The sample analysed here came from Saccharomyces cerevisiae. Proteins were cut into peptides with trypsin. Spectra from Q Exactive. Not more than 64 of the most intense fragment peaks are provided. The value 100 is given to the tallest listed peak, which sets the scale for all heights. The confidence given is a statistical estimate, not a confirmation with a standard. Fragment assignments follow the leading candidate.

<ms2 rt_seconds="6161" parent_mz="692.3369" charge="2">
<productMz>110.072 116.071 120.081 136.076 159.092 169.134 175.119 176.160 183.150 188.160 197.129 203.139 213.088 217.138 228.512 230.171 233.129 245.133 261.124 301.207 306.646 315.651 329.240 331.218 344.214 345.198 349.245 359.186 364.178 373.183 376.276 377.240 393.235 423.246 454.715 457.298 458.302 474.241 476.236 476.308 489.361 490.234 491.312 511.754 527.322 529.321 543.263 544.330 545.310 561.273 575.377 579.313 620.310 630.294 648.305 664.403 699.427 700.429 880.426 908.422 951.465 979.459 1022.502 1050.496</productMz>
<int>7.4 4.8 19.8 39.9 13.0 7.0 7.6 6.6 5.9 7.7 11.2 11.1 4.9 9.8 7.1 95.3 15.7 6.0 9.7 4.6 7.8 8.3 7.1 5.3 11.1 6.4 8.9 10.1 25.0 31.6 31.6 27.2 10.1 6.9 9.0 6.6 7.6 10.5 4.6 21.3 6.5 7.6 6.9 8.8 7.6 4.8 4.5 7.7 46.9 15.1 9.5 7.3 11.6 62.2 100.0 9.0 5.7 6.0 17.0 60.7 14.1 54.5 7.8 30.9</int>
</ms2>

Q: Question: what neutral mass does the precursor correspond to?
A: With 1.00728 as the proton mass, (m/z − 1.00728) × 2 = 1382.659 Da.

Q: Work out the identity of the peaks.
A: 203.14: y2 +LA, 345.20: b1 +[+229.1629]-D, 474.24: b2 +E, 561.27: b3 +S, 648.31: b4 +S, 908.42: b6 +PY, 979.46: b7 +A, 1050.50: b8 +A, 543.26: b3-H2O, 630.29: b4-H2O, 620.31: a4, 880.43: a6, 951.47: a7, 1022.50: a8, 136.08: Imm-Y, 230.17: cleaved tag

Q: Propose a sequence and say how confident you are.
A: [+229.1629]-DESSPYAAMLA
Reliability: 99%

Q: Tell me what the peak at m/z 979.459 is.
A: Peak m/z 979.459 -> b7: the first 7 residues (DESSPYA), charge 1+.